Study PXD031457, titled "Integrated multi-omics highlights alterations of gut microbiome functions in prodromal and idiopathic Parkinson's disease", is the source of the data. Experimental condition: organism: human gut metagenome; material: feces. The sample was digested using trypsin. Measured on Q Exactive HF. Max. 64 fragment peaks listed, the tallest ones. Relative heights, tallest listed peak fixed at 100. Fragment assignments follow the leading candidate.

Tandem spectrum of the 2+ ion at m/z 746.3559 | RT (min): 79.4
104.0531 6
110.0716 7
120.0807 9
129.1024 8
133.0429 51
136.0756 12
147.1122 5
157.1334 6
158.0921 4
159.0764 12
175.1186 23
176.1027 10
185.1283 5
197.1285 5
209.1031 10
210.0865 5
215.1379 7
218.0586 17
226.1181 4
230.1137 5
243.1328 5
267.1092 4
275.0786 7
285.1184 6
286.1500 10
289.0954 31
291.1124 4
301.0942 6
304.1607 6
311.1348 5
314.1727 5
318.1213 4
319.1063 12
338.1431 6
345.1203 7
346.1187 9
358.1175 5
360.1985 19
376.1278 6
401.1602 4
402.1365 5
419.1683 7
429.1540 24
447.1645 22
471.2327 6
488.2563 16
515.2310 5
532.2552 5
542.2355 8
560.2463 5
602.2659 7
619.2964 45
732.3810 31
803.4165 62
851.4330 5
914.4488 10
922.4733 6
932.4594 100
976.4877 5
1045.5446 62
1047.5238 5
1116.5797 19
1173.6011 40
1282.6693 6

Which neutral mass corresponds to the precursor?
1490.697 Da [(m/z − 1.00728) × 2].

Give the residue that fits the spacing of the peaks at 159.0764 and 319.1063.
The residue matching the gap of 160.0299 is cysteine (C) with carbamidomethylation, residue mass 160.0306.

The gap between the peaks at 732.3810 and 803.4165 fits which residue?
Difference 71.0355, in line with alanine (A) (residue mass 71.0371).

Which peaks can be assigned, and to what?
175.1186 (y1+ +R) | 360.1985 (y3+ +GQ) | 488.2563 (y4+ +Q) | 619.2964 (y5+ +M) | 732.3810 (y6+ +I) | 803.4165 (y7+ +A) | 932.4594 (y8+ +E) | 1045.5446 (y9+ +I) | 1116.5797 (y10+ +A) | 1173.6011 (y11+ +G) | 159.0764 (b2+ +TG) | 319.1063 (b3+ +C[Carbamidomethyl]) | 376.1278 (b4+ +G) | 447.1645 (b5+ +A) | 560.2463 (b6+ +I) | 158.0921 (y1-NH3+) | 286.1500 (y2-NH3+) | 471.2327 (y4-NH3+) | 602.2659 (y5-NH3+) | 914.4488 (y8-H2O+) | 301.0942 (b3-H2O+) | 358.1175 (b4-H2O+) | 429.1540 (b5-H2O+) | 542.2355 (b6-H2O+) | 291.1124 (a3+) | 419.1683 (a5+) | 532.2552 (a6+) | 157.1334 (int. AI-CO) | 185.1283 (int. AI) | 215.1379 (int. IE-CO) | 218.0586 (int. GC[Carbamidomethyl]) | 243.1328 (int. IE) | 275.0786 (int. GC[Carbamidomethyl]G) | 289.0954 (int. C[Carbamidomethyl]GA) | 314.1727 (int. AIE) | 346.1187 (int. GC[Carbamidomethyl]GA) | 104.0531 (imm. M) | 133.0429 (imm. C(cam))

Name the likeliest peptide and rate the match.
TGC[Carbamidomethyl]GAIEAIMQGQR (prob. 0.99)